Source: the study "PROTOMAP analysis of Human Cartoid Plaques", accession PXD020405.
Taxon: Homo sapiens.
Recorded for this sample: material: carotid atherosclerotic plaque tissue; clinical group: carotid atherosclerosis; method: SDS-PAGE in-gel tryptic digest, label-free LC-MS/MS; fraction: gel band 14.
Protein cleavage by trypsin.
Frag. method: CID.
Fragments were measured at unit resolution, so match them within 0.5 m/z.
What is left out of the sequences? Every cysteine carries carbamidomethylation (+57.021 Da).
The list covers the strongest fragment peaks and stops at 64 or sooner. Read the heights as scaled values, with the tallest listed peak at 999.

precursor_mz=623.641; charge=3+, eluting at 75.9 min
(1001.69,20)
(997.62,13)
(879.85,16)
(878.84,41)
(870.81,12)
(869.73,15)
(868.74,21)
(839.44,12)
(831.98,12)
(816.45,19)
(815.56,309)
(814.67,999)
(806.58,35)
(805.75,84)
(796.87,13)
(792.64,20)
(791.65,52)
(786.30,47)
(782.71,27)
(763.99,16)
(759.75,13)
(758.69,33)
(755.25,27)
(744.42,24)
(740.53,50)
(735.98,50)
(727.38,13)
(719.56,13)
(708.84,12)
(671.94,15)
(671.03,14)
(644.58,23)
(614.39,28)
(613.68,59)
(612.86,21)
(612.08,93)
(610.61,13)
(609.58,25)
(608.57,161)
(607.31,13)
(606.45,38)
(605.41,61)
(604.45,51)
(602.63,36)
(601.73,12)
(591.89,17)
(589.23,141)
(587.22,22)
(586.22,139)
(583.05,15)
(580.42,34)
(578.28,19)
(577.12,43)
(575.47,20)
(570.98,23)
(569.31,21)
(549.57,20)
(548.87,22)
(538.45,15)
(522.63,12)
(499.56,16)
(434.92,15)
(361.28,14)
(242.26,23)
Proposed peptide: LKGTEDEVEKYSES[Formyl]VK 65% / LKGTEDEVEKYS[Formyl]ESVK 20% / anything else 15%
Taxon: Homo sapiens
Annotated peaks, assuming the first:
y14(2+) 814.67
y15(3+) 586.22
y14-H2O(2+) or y14-NH3(2+) 805.75
y6 740.53
b2 242.26
y9(2+) 548.87